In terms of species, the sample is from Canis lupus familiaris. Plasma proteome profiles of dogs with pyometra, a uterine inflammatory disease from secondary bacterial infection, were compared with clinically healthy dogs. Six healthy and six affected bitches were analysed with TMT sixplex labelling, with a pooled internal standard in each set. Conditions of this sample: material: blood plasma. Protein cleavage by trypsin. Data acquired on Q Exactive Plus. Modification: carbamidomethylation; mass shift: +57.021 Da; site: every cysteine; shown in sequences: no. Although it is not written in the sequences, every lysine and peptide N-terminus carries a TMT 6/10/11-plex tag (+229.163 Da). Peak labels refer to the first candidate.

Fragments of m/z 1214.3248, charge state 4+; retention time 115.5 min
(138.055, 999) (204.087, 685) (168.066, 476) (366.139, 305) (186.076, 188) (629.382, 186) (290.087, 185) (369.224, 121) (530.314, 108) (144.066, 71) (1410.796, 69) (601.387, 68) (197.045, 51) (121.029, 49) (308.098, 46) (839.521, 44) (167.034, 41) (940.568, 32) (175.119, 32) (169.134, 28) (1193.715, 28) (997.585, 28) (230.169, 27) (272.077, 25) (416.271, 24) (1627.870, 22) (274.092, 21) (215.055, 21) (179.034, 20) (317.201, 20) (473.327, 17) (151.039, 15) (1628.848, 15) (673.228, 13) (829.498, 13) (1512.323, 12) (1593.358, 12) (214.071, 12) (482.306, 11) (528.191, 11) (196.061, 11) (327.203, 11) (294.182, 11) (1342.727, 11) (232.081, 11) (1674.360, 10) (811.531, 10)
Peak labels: 138.055 [HexNAc fragment], 144.066 [HexNAc fragment], 168.066 [HexNAc-2H2O], 175.119 [y1], 186.076 [HexNAc-H2O], 204.087 [HexNAc], 230.169 [intact tag], 290.087 [NeuGc-H2O], 294.182 [internal-PVP], 308.098 [NeuGc], 317.201 [b1], 366.139 [HexHexNAc], 369.224 [y3], 416.271 [b2], 482.306 [y4], 528.191 [Hex2HexNAc], 530.314 [b3], 601.387 [a4], 629.382 [b4], 829.498 [y7], 839.521 [b6], 940.568 [b7], 997.585 [b8], 1193.715 [b10], 1410.796 [Y1^2], 1512.323 [Y2^2], 1593.358 [Y3^2], 1674.360 [Y4^2]
Hits:
* SVNVPITGPVPTSPN(HexNAc4Hex5NeuGc2)VTVFIPPR - probable, 90%
Chemical formula: C202[13C]4H334N35[15N]O96
Monoisotopic mass: 4853.2465 Da
Error: +4.9 ppm
Order not shown by the fragments: P5-I6, P9-V10, P11-V16, T17-F19